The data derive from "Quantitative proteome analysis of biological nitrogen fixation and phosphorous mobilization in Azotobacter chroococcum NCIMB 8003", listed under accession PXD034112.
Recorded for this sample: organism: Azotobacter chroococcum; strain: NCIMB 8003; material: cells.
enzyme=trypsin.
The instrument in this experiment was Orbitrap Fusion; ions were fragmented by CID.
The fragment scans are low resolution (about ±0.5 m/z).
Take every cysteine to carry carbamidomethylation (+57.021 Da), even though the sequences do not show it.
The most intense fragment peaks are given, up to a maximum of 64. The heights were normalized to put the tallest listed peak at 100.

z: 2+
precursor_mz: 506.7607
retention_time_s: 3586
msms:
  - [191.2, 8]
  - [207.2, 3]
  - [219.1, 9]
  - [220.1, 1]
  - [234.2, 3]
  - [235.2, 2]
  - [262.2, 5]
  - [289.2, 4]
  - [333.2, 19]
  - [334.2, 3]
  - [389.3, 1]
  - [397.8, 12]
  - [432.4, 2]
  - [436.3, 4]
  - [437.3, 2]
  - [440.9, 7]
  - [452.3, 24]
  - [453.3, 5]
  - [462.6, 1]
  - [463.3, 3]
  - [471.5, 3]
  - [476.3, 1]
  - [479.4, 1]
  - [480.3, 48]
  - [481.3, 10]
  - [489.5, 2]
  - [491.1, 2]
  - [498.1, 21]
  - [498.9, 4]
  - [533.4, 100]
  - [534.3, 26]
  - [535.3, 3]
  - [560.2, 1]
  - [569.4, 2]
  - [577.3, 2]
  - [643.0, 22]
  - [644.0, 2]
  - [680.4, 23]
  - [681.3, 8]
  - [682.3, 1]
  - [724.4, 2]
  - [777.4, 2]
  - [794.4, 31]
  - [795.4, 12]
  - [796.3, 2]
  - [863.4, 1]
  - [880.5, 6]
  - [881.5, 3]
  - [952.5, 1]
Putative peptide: AFNFPFRN [99%]
Error: +14.0 ppm | Matched intensity: 79% | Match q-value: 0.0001 | Neutral mass: 1011.507 Da | Order not fixed by the main ion series: none
Peak assignments:
mz,ion
191.2,a2
219.1,b2
289.2,y2
333.2,b3
397.8,y6++
436.3,y3
440.9,b7++
452.3,a4
463.3,b4-NH3
471.5,y7++
480.3,b4
481.3,b4 isotope
533.4,y4
534.3,y4 isotope
577.3,b5
680.4,y5
681.3,y5 isotope
724.4,b6
794.4,y6
795.4,y6 isotope
880.5,b7
881.5,b7 isotope